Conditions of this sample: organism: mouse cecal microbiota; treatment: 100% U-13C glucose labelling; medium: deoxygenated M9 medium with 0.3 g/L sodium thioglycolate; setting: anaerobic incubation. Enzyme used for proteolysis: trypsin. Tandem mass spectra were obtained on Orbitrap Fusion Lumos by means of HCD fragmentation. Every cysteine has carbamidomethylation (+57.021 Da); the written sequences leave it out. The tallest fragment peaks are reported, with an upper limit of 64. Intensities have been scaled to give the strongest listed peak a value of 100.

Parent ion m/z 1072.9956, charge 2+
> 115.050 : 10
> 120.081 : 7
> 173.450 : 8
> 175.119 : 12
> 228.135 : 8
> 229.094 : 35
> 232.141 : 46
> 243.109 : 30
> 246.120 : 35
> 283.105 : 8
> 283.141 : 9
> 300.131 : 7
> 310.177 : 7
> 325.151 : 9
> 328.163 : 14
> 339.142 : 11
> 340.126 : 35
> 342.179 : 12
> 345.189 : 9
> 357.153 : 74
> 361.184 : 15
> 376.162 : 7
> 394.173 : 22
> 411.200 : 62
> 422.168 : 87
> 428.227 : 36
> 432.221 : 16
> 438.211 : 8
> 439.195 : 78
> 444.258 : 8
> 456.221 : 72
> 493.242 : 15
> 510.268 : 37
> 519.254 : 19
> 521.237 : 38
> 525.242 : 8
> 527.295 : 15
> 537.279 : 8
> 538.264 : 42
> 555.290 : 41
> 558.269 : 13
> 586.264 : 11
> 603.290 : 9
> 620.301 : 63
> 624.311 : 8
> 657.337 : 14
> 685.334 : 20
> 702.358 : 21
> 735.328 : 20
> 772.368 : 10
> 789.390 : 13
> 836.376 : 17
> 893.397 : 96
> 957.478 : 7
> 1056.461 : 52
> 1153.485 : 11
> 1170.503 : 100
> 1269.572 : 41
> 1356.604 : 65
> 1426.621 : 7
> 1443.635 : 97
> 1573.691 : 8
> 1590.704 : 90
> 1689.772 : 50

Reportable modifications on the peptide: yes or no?
Nope.

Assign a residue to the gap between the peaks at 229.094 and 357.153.
The difference is 128.059, which corresponds to glutamine (Q), residue mass 128.059.

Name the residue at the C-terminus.
R, that is, arginine.

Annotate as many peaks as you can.
* 1170.503 = y11
* 1443.635 = y14
* 893.397 = y9
* 1590.704 = y15
* 439.195 = b5-NH3
* 357.153 = b4
* 456.221 = b5
* 1356.604 = y13
* 620.301 = y6
* 1056.461 = y10
* 1689.772 = y16
* 232.141 = y2
* 538.264 = b6-NH3
* 555.290 = b6
* 1269.572 = y12
* 428.227 = a5
* 229.094 = b3
* 340.126 = b4-NH3
* 243.109 = int NQ
* 702.358 = b7
* 735.328 = y7
* 685.334 = b7-NH3
* 519.254 = y5
* 836.376 = y8
* 432.221 = y4
* 361.184 = y3
* 527.295 = a6
* 789.390 = b8
* 342.179 = int NQV
* 175.119 = y1
* 1153.485 = y11-NH3
* 339.142 = b4-H2O
* 115.050 = b2
* 772.368 = b8-NH3
* 228.135 = int QV
* 438.211 = b5-H2O
* 1573.691 = y15-NH3
* 537.279 = b6-H2O
* 300.131 = int GNQ
* 957.478 = b10-H2O
* 1426.621 = y14-NH3
* 120.081 = Imm-F

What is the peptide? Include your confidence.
{"GGNQVVFSSVNYGTDTSAEGR": "99%"}

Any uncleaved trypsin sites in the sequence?
Missed sites: 0.

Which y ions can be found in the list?
y1, y2, y3, y4, y5, y6, y7, y8, y9, y10, y11, y12, y13, y14, y15 and y16.

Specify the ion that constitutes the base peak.
m/z 1170.503 is y11: the last 11 residues (NYGTDTSAEGR), charge 1+.

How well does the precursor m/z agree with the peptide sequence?
theoretical_mz=1072.9958; error=-0.2 ppm.